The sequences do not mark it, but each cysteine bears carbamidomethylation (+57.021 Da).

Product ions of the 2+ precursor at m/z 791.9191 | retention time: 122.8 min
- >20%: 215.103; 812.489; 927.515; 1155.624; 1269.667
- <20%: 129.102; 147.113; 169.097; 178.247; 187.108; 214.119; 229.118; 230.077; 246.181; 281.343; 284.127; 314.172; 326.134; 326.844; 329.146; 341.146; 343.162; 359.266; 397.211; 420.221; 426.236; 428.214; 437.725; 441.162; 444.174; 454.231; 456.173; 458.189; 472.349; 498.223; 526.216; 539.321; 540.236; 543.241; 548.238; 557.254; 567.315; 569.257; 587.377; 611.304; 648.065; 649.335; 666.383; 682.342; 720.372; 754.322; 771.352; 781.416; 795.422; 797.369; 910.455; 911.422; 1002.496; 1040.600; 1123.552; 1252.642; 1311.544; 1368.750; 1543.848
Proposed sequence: VDVNDLDPQDIIVK
Confidence: confident
Mods: none
Calculated monoisotopic mass: 1581.8250 Da
Bond coverage: 11 of 13
Organism: Caenorhabditis elegans
Order not shown by the fragments: V1-D2, P8-Q9
Identified fragments:
129.102  y1-H2O
147.113  y1
187.108  a2
214.119  internal VN
215.103  b2
229.118  internal DL
230.077  internal ND
246.181  y2
314.172  b3
329.146  internal DVN
341.146  internal DPQ
343.162  internal NDL
359.266  y3
428.214  b4
444.174  internal DVND
454.231  internal LDPQ
456.173  internal DPQD
458.189  internal NDLD
472.349  y4
526.216  b5-NH3
543.241  b5
567.315  internal PQDII
587.377  y5
666.383  internal PQDIIV
754.322  b7-NH3
771.352  b7
812.489  y7
927.515  y8
1040.600  y9
1155.624  y10
1252.642  y11-NH3
1269.667  y11

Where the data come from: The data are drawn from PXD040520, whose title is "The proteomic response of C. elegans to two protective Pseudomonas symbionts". This sample is of Caenorhabditis elegans origin. The study asks how two protective Pseudomonas isolates from the natural C. elegans microbiota change the host proteome. Wild-type worms were raised on peptone-free medium plates with lawns of P. lurida MYb11, P. fluorescens MYb115 or the control E. coli OP50, and were harvested as young adults, with four biological replicates per diet. Recorded for this sample: material: whole body; genotype: wild type; treatment: Escherichia coli OP50 (control); time: 12 h post L4 (young adult); medium: peptone-free medium plates. enzyme=trypsin. The mass spectrometer used was Orbitrap Fusion Lumos, with HCD as the fragmentation method.